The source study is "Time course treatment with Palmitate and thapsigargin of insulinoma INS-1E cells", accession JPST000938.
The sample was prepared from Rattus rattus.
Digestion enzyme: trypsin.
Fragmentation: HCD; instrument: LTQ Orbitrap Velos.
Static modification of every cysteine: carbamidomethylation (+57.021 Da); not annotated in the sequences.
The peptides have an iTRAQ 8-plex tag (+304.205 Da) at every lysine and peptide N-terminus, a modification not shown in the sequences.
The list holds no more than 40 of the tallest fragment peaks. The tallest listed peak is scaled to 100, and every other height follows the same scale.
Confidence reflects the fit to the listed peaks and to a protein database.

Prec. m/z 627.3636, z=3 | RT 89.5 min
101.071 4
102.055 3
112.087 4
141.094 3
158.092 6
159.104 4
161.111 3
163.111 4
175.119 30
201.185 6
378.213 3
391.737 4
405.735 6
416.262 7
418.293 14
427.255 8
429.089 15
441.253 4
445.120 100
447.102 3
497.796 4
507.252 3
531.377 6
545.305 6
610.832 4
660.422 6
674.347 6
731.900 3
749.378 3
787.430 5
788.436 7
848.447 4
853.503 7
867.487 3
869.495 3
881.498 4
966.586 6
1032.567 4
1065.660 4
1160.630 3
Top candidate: no peptide assigned
Precursor neutral mass: 1879.069 Da